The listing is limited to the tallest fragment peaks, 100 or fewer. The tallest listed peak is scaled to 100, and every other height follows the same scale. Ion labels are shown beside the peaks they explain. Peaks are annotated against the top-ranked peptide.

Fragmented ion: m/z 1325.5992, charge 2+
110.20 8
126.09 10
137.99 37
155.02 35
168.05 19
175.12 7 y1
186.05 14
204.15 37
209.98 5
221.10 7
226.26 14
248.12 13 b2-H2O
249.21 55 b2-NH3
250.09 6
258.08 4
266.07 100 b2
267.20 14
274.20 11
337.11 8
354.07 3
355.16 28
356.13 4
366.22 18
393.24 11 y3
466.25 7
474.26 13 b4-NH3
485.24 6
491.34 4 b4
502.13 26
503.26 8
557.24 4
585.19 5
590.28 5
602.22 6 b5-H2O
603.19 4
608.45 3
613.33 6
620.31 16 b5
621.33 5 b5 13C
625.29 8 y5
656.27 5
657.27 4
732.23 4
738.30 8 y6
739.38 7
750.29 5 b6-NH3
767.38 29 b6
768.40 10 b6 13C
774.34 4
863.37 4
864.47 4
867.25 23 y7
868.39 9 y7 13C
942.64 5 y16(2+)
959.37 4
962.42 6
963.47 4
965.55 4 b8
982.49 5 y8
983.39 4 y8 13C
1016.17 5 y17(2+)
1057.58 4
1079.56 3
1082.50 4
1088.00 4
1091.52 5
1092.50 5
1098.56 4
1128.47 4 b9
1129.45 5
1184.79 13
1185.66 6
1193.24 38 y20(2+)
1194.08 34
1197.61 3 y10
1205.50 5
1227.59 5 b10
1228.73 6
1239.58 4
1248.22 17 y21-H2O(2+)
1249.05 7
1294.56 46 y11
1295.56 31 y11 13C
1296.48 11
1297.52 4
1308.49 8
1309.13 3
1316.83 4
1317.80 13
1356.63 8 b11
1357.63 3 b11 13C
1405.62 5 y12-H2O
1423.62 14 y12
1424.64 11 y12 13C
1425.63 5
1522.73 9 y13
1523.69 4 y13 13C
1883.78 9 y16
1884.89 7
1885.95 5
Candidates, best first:
  HQPQEFPTYVEPTNDEICEAFR (secure)
Mass error: +1.2 ppm; Intensity explained: 49%; Bonds covered: 15 of 21; Order taken from the database: H1-Q2, P3-Q4, P7-T8, T13-N14, C18-E19, A20-F21

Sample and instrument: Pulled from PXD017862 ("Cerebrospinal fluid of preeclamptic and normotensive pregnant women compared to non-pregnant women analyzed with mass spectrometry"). The biological source of the sample is Homo sapiens. Experimental condition: material: cerebrospinal fluid; clinical group: non-pregnant. Protease for the digest: trypsin. The peptide ions were fragmented by HCD; the mass spectrometer was Orbitrap Fusion Lumos. Fragments were measured at unit resolution, so match them within 0.5 m/z.